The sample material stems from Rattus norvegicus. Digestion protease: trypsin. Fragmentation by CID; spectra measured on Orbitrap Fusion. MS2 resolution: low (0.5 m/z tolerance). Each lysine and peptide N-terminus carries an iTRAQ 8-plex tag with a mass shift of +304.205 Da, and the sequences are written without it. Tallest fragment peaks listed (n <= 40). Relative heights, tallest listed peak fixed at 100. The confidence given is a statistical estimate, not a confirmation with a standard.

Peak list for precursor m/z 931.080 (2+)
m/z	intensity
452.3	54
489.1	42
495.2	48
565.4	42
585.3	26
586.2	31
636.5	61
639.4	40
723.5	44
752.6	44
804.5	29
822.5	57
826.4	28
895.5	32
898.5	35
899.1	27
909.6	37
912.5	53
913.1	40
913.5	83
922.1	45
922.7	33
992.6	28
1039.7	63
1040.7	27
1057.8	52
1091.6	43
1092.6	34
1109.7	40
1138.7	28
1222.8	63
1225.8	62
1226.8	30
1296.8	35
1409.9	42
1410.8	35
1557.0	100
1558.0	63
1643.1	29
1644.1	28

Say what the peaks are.
452.3 (b1) | 565.4 (b2) | 636.5 (b3) | 639.4 (y3) | 723.5 (b4) | 752.6 (y4) | 804.5 (b5-H2O) | 822.5 (b5) | 909.6 (b6) | 922.1 (prec-H2O²⁺) | 992.6 (b7-H2O) | 1039.7 (y7) | 1040.7 (y7 iso1) | 1091.6 (b8-H2O) | 1092.6 (b8-H2O iso1) | 1109.7 (b8) | 1138.7 (y8) | 1222.8 (b9) | 1225.8 (y9) | 1226.8 (y9 iso1) | 1296.8 (y10) | 1409.9 (y11)

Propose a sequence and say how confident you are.
FLASVSTVLTSK (prob. 0.90)

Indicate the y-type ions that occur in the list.
y3, y4, y7, y8, y9, y10 and y11.